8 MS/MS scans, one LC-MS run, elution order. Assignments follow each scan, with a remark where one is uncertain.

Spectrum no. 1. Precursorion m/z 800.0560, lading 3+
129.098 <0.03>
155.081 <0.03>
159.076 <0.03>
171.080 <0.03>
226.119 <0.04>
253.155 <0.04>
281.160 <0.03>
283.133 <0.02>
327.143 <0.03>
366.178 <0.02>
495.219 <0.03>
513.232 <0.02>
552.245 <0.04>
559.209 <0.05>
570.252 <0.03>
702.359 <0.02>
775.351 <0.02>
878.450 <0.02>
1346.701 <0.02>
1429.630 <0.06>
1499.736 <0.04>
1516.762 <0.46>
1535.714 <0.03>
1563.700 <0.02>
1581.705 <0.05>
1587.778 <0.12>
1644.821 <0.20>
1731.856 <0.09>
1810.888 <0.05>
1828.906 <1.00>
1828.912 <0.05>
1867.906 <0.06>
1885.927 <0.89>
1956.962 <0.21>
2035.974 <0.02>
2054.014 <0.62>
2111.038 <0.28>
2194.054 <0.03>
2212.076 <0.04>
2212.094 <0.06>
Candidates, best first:
  GETGPAGPSGAP[+15.9949]GPAGSRGPP[+15.9949]GPQGPR	60%
  none of these	40%
Annotation: 155.081 int. GP, 159.076 a2, 226.119 int. PQ, 495.219 b6-H2O, 513.232 b6, 552.245 b7-H2O, 570.252 b7, 702.359 y15++, 878.450 y9, 1346.701 y14, 1499.736 y16-NH3, 1516.762 y16, 1644.821 y18, 1731.856 y19, 1810.888 y20-H2O, 1828.906 y20, 1867.906 y21-H2O, 1885.927 y21, 1956.962 y22, 2054.014 y23, 2111.038 y24, 2212.094 y25

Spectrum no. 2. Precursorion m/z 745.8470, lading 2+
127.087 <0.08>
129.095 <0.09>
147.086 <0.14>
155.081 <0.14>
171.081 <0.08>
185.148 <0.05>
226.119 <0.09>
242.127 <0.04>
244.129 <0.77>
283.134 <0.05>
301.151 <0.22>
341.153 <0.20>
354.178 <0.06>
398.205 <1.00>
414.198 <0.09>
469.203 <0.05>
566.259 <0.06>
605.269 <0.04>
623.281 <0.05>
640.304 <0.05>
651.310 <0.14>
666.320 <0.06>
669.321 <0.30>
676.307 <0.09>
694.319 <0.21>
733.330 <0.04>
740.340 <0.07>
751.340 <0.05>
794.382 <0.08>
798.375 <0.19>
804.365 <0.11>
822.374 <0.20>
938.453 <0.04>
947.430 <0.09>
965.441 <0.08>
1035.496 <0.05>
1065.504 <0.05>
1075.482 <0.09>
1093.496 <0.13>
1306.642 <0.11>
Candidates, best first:
  GSPGADGPAGAPGTPGPQ	60%
  none of these	40%
Annotation: 226.119 y2-H2O, 244.129 y2, 301.151 y3, 398.205 y4, 1075.482 b14-H2O, 1093.496 b14

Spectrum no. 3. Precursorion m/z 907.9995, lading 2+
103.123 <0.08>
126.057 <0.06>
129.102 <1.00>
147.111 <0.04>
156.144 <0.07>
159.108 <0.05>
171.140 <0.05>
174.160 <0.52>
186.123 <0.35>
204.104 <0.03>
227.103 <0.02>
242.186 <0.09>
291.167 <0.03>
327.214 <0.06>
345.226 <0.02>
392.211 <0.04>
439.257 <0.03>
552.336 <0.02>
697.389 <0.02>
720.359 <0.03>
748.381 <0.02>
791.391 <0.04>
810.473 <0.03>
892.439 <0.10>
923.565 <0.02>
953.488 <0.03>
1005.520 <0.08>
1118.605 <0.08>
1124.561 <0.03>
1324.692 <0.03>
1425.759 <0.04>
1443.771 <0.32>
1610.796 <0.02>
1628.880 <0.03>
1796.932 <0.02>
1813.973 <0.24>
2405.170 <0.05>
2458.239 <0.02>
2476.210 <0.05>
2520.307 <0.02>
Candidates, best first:
  SVGKPEVLITANDVTSGK	99%
Formula: C78H135N21O28; Precursor error: +3.3 ppm; Cleavages seen: 10 of 17; Order taken from the database: S1-V2, G3-K4, P5-V7, N12-V14, S16-G17
Annotation: 129.102 y1-H2O, 147.111 y1, 186.123 y2-H2O, 291.167 y3, 392.211 y4, 439.257 int. PEVL, 552.336 int. PEVLI, 697.389 b7, 720.359 y7, 791.391 y8, 810.473 b8, 892.439 y9, 923.565 b9, 1005.520 y10, 1118.605 y11, 1425.759 y14-H2O, 1443.771 y14, 1628.880 y16

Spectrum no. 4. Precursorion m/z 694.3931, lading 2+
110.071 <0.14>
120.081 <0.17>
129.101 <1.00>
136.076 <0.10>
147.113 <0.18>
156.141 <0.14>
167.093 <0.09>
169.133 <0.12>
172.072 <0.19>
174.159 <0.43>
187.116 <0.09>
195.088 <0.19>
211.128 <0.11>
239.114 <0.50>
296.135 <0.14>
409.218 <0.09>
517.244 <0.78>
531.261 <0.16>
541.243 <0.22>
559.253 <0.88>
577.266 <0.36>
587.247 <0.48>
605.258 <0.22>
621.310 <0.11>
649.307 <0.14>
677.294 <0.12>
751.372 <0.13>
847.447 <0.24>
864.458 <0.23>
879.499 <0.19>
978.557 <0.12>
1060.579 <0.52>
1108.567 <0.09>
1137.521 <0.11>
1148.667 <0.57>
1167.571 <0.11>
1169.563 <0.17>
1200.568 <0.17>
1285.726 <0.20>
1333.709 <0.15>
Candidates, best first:
  THGLVNGFLTSLK via the M+1 peak	99%
Formula: C63H103N17O18; Cleavages seen: 6 of 12; Order taken from the database: N6-L12
Annotation: 110.071 Imm-H, 120.081 Imm-F, 129.101 y1-H2O, 147.113 y1, 239.114 b2, 296.135 b3, 409.218 b4, 879.499 y8, 978.557 y9, 1148.667 y11, 1285.726 y12

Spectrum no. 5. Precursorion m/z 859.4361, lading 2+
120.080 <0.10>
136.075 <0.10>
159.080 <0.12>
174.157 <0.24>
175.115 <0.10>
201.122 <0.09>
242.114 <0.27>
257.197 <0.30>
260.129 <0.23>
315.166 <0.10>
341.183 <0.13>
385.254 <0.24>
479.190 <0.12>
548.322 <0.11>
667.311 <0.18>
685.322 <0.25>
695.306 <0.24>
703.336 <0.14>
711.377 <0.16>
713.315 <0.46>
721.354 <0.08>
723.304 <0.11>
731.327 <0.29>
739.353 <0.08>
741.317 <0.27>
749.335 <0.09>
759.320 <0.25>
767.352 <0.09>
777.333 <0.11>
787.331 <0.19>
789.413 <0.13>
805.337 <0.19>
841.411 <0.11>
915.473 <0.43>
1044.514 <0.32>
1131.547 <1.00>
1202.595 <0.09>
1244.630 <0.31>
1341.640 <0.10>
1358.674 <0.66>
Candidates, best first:
  SATVNLSEGFYYPLR via the M+1 peak	99%
Formula: C79H117N19O24; Cleavages seen: 8 of 14; Order taken from the database: S1-V4, G9-F10, P13-R15
Annotation: 120.080 Imm-F, 136.075 Imm-Y, 201.122 int. TV, 242.114 b3-H2O, 315.166 int. TVN, 341.183 b4-H2O, 385.254 y3, 548.322 y4, 711.377 y5, 841.411 b9-H2O, 915.473 y7, 1044.514 y8, 1131.547 y9, 1244.630 y10, 1341.640 y11-NH3, 1358.674 y11

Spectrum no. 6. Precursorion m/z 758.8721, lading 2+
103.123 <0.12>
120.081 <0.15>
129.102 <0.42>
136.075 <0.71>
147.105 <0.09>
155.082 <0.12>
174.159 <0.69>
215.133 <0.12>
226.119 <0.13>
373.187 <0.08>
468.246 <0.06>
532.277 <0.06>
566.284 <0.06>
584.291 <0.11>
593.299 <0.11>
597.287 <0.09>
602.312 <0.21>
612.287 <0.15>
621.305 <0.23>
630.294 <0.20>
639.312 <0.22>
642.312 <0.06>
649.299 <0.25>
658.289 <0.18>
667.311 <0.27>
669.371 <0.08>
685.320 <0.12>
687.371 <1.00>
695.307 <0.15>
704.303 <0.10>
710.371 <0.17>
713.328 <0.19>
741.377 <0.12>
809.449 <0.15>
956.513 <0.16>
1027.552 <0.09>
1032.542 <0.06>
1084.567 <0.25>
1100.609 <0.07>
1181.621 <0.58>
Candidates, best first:
  N[+0.9840]GYPGAFVIESSFK	85%
  none of these	15%
Formula: C71H101N15O22; Precursor error: +3.4 ppm; Cleavages seen: 8 of 13; Order taken from the database: N1-Y3, S11-K14
Annotation: 120.081 Imm-F, 129.102 y1-H2O, 136.075 Imm-Y, 226.119 int. PGA, 373.187 int. PGAF, 468.246 y4, 597.287 y5, 710.371 y6, 809.449 y7, 956.513 y8, 1027.552 y9, 1084.567 y10, 1181.621 y11

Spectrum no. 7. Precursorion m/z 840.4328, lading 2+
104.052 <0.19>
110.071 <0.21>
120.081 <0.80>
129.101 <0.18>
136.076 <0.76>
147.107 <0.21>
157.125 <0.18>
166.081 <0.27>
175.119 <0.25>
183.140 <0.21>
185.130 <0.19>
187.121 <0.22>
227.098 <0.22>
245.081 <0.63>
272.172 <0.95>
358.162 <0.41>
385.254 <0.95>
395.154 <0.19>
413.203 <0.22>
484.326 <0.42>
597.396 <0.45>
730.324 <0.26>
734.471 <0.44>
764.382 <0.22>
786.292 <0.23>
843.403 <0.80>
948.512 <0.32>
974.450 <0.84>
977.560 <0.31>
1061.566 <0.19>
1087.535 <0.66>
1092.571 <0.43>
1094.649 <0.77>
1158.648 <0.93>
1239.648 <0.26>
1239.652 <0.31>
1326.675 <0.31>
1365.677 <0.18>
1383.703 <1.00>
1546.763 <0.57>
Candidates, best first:
  EDLYPLALLM[+15.9949]DELK via the M+1 peak	70%
  none of these	30%
Annotation: 104.052 Imm-M, 129.101 y1-H2O, 136.076 Imm-Y, 245.081 b2, 358.162 b3, 764.382 y6, 948.512 y8, 1094.649 y10-CH4SO, 1158.648 y10

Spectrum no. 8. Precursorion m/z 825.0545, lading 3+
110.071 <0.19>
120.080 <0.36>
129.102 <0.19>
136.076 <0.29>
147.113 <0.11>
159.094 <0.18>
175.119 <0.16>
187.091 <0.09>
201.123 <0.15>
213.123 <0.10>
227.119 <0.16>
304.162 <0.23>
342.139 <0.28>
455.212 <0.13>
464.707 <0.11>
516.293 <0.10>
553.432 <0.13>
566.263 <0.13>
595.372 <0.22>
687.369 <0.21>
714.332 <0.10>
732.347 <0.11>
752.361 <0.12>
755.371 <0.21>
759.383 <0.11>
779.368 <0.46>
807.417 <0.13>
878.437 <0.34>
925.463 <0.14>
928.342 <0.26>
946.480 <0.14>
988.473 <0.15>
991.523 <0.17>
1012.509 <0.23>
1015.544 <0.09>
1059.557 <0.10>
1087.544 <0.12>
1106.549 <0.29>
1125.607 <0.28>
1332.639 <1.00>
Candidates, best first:
  AFM[+15.9949]DGFNELVPEDLVNVFDER via the M+1 peak	90%
Formula: C110H162N26O37S; Cleavages seen: 9 of 20; Order taken from the database: A1-E8, L9-V10, P11-E12, N16-V17, F18-D19
Annotation: 120.080 Imm-F, 175.119 y1, 304.162 y2, 455.212 int. PEDL, 566.263 y4, 779.368 y6, 878.437 y7, 928.342 b8, 991.523 y8, 1106.549 y9, 1332.639 y11

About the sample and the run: Digested with trypsin.